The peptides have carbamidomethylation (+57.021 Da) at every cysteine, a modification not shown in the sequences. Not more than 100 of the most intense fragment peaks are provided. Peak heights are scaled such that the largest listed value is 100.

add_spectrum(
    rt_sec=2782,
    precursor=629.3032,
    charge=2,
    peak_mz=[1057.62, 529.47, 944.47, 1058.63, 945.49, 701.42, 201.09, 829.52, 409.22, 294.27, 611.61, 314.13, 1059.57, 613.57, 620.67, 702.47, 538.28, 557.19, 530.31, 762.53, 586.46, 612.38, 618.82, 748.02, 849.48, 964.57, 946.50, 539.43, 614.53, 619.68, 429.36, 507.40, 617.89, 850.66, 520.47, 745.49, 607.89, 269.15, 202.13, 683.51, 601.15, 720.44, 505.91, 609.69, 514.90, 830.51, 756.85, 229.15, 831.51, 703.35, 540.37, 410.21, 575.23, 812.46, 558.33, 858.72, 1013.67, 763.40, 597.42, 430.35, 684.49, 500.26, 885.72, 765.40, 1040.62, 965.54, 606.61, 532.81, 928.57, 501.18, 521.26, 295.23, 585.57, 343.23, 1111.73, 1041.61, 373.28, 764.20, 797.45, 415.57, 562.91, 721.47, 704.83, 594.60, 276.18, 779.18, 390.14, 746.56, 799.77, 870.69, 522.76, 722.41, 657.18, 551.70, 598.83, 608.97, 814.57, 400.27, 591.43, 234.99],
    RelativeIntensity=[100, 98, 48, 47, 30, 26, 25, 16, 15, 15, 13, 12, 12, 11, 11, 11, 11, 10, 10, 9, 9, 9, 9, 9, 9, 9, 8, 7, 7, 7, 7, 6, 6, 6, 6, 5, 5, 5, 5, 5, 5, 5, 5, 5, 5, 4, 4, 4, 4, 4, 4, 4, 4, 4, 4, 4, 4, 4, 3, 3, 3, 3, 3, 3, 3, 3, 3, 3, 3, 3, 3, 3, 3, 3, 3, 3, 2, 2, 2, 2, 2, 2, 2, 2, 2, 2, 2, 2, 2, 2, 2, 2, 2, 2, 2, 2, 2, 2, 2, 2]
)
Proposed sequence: SILDQYEDFK
Match confidence: 99%
Mods: none | Chemical formula: C57H84N12O20 | Calculated monoisotopic mass: 1256.5925 Da | Share of listed intensity explained: 61% | Bonds covered: 7 of 9 | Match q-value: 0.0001 | Organism: Trypanosoma brucei | Stretches of unproven order: S1-I2, F9-K10
Ion assignments: 294.27 = y2; 409.22 = y3; 538.28 = y4; 701.42 = y5; 829.52 = y6; 944.47 = y7; 1057.62 = y8; 529.47 = y8(2+); 201.09 = b2; 314.13 = b3; 429.36 = b4; 557.19 = b5; 720.44 = b6; 849.48 = b7; 964.57 = b8; 620.67 = precursor-18(2+); 410.21 = y3 13C; 558.33 = b5 13C; 721.47 = b6 13C; 830.51 = y6 13C; 850.66 = b7 13C; 945.49 = y7 13C; 965.54 = b8 13C; 1058.63 = y8 13C

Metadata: The origin of the sample is Trypanosoma brucei brucei TREU927. Affinity-purified small subunit assembly intermediate of the Trypanosoma brucei mitochondrial ribosome was analysed by LC-MS/MS to inventory mitoribosomal proteins and maturation factors. The inventory supported a cryo-EM structure. No comparison groups are designed. Conditions of this sample: strain: TREU927; material: affinity-purified mitoribosomal small subunit assembly intermediate. Proteins were proteolysed with trypsin. Source instrument: LTQ Orbitrap Elite. The fragment scans are low resolution (about ±0.5 m/z).